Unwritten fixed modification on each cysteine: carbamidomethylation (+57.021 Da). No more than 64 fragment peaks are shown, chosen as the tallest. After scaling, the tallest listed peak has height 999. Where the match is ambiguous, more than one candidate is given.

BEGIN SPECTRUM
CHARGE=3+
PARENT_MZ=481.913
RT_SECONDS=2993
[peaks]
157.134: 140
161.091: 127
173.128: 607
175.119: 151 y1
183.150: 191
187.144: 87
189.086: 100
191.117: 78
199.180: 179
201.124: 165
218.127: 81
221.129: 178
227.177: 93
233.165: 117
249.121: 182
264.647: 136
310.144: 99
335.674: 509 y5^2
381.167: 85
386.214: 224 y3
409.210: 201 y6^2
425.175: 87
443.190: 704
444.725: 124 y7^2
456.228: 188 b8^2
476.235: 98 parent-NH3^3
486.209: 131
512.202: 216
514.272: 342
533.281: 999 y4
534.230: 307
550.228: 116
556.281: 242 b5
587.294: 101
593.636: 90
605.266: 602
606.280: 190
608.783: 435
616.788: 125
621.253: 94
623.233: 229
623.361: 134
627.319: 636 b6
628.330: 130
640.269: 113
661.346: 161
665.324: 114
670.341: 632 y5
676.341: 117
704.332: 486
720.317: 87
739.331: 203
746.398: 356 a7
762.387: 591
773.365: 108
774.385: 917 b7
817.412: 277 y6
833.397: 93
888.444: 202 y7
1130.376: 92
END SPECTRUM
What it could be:
1. RGNDIAFHFNPR - near certain, 99%
Modified residues: none
Molecular formula: C64H94N22O17
Calculated monoisotopic mass: 1442.7167 Da
Intensity explained: 39%

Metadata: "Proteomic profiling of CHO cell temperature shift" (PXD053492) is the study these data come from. Sample species: Cricetulus griseus. Sample details: strain: CHO-K1 (monoclonal antibody producing); material: cells; medium: SFM-II; treatment: 37 °C (no shift). enzyme=trypsin. Run on Orbitrap Eclipse, fragmented with HCD.